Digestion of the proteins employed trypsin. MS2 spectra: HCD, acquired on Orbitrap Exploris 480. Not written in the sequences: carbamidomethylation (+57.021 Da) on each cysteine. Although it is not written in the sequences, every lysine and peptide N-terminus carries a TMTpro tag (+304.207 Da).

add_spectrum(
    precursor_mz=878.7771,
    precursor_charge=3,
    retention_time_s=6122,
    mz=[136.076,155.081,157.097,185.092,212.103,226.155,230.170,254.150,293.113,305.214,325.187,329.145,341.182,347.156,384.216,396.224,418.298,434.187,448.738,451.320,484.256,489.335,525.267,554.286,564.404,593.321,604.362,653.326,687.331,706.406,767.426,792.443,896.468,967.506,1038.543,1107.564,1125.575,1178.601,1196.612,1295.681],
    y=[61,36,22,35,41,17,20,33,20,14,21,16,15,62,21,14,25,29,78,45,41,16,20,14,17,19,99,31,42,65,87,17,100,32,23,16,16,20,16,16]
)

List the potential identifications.
1. IADYEAASAVPGVAAEQPGVSPSGS - firm, 99%

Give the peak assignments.
136.076 -> Y immonium, 155.081 -> internal PG, 157.097 -> internal GV, 185.092 -> internal SP, 254.150 -> internal VPG, 293.113 -> internal YE, 305.214 -> whole tag, 325.187 -> internal AVPG, 329.145 -> y4-H2O, 341.182 -> internal PGVS, 347.156 -> y4, 396.224 -> internal PGVAA, 418.298 -> b1, 434.187 -> y5, 489.335 -> b2, 525.267 -> internal PGVAAE, 604.362 -> b3, 687.331 -> y8, 767.426 -> b4, 896.468 -> b5, 967.506 -> b6, 1038.543 -> b7, 1107.564 -> b8-H2O, 1125.575 -> b8, 1178.601 -> b9-H2O, 1196.612 -> b9, 1295.681 -> b10